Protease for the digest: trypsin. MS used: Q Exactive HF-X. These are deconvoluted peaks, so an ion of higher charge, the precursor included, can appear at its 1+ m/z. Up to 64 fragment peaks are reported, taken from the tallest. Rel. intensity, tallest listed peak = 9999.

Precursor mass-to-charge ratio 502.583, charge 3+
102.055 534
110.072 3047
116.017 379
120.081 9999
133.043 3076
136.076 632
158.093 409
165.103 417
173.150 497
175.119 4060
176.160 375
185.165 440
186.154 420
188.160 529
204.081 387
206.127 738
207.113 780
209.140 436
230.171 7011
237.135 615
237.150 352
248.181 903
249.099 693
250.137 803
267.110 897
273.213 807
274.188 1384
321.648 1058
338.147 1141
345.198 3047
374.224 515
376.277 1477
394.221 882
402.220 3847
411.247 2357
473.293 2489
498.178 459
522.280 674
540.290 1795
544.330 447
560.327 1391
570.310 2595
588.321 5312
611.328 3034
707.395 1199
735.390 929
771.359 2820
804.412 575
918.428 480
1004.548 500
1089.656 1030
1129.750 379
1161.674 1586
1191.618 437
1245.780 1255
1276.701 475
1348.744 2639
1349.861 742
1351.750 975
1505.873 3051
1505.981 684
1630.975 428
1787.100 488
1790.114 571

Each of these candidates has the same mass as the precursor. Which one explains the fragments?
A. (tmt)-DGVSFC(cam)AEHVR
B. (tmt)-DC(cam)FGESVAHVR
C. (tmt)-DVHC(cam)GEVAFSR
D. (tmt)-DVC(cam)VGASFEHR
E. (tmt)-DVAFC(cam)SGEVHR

(tmt)-DGVSFC(cam)AEHVR (A).

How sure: 99%
Annotated peaks:
175.119  y(1)+
274.188  y(2)+
411.247  y(3)+
206.127  y(3)++
540.290  y(4)+
611.328  y(5)+
771.359  y(6)+
918.428  y(7)+
345.198  b(1)+
402.220  b(2)+
588.321  b(4)+
735.390  b(5)+
158.093  y(1)-NH3+
394.221  y(3)-NH3+
522.280  y(4)-H2O+
570.310  b(4)-H2O+
374.224  a(2)+
473.293  a(3)+
560.327  a(4)+
707.395  a(5)+
209.140  internal HV-CO
237.135  internal HV
249.099  internal EH-H2O
267.110  internal EH
338.147  internal AEH
498.178  internal C(cam)AEH
102.055  imm(E)
110.072  imm(H)
120.081  imm(F)
133.043  imm(C(cam))
230.171  intact tag